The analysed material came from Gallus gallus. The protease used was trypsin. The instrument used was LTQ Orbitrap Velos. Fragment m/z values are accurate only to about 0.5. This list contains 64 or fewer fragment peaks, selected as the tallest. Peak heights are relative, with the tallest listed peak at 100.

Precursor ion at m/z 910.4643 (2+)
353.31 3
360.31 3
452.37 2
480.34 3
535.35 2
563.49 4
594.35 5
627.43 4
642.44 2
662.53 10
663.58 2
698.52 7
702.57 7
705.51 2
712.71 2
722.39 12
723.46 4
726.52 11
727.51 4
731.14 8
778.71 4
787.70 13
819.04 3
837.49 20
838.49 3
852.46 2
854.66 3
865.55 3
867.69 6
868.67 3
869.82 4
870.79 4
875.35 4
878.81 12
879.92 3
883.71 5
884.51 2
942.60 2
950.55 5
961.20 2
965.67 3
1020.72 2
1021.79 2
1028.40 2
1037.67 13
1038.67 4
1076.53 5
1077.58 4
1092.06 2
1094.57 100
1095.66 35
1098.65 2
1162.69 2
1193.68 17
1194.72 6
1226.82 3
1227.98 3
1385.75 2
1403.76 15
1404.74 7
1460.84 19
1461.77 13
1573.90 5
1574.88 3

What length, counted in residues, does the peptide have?
Its length is 18 residues.

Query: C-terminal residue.
Arginine (R)

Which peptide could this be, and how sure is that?
M[Oxidation]VLGPLVGSIDQGTSSSR
Probability: 0.99
Other contenders: -

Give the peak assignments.
360.31 (b3); 594.35 (y6); 627.43 (b6); 698.52 (a7); 702.57 (y14++); 705.51 (y7-NH3); 722.39 (y7); 723.46 (y7 isotope); 726.52 (b7); 727.51 (b7 isotope); 731.14 (y15++); 787.70 (y16++); 837.49 (y8); 838.49 (y8 isotope); 852.46 (b9-H2O); 950.55 (y9); 965.67 (b10-H2O); 1037.67 (y10); 1038.67 (y10 isotope); 1076.53 (y11-H2O); 1094.57 (y11); 1095.66 (y11 isotope); 1098.65 (b11); 1193.68 (y12); 1194.72 (y12 isotope); 1226.82 (b12); 1385.75 (y14-H2O); 1403.76 (y14); 1404.74 (y14 isotope); 1460.84 (y15); 1461.77 (y15 isotope); 1573.90 (y16); 1574.88 (y16 isotope)

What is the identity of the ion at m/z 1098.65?
It is b11 at m/z 1098.65: the first 11 residues (MVLGPLVGSID), charge 1+.

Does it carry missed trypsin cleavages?
No missed sites.